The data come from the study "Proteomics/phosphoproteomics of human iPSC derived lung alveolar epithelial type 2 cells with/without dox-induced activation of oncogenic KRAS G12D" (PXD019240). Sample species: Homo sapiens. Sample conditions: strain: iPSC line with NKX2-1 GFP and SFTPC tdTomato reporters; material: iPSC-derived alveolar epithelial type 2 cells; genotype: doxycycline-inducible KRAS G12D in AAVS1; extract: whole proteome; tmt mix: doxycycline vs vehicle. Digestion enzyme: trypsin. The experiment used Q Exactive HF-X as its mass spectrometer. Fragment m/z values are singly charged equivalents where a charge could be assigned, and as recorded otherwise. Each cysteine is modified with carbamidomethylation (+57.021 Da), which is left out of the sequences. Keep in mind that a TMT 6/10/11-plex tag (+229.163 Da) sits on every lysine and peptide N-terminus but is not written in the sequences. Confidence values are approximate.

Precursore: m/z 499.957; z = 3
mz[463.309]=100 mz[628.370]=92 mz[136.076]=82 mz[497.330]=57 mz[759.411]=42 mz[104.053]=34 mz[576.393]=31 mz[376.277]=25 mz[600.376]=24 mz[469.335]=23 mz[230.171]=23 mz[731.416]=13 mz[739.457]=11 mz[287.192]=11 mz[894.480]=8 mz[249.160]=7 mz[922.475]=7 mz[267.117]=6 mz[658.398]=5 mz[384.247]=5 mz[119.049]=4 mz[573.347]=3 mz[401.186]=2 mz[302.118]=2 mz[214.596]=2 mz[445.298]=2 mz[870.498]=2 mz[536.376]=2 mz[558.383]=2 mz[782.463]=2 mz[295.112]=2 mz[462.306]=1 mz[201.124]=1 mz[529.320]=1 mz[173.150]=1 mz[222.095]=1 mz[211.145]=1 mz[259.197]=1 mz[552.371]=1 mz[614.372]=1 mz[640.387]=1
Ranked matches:
1) GPLMMYISK	very high, 99%
Modifications: only the fixed ones
Calculated mass: 1496.8501 Da
Bond coverage: 8 of 8
Species: Homo sapiens
Precursor neutral mass: 1496.849 Da
Stretches of unproven order: none
Interpreted peaks: {"imm. M": 104.05, "imm. Y": 136.08, "internal IS": 201.12, "internal PL": 211.15, "tag ion": 230.17, "a1": 259.20, "internal MY-CO": 267.12, "b1": 287.19, "internal MY": 295.11, "y1": 376.28, "b2": 384.25, "y2-H2O": 445.30, "y2": 463.31, "a3": 469.34, "b3": 497.33, "y3-H2O": 558.38, "y3": 576.39, "a4": 600.38, "b4": 628.37, "a5": 731.42, "y4": 739.46, "b5": 759.41, "y5": 870.50, "a6": 894.48, "b6": 922.48}